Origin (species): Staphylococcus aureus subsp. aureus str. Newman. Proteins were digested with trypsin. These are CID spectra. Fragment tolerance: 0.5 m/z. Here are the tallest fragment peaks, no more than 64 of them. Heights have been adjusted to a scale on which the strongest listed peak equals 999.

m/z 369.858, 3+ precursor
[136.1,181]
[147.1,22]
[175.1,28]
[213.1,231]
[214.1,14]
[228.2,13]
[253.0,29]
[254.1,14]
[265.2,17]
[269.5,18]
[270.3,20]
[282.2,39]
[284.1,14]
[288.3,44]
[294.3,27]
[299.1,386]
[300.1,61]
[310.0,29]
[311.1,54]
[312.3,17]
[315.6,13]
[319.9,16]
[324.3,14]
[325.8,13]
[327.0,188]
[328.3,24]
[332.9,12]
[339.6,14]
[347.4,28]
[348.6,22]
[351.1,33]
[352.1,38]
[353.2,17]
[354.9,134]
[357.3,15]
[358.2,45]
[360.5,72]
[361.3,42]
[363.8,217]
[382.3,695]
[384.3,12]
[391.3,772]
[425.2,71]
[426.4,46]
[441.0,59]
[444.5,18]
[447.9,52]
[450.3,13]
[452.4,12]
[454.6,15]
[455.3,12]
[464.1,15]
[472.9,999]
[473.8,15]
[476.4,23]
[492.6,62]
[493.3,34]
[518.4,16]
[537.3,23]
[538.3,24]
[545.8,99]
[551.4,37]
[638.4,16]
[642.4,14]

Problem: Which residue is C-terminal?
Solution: Arginine, R.

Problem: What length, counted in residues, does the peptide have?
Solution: 8 residues.

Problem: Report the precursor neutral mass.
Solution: It comes to 1106.552 Da, via (m/z − 1.00728) × 3.

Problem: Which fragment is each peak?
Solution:
y1	175.1
y2	288.3
y3	425.2
y3(2+)	213.1
y4	538.3
y6(2+)	391.3
y7(2+)	472.9
y6-18(2+)	382.3
a2	299.1
b2 or y5(2+)	327.0
prec-18(3+)	363.8
imm(Y)	136.1

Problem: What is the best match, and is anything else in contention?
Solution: {"YYENIHIR": 0.99}

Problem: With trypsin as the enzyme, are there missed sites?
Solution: None.

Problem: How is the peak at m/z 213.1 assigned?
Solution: m/z 213.1, ion y3(2+), the last 3 residues (HIR), charge 2+.

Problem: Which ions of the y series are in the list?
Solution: y1, y2, y3, y4, y6 and y7.

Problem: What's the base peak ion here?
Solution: What appears at m/z 472.9 is y7(2+), namely the last 7 residues (YENIHIR), charge 2+.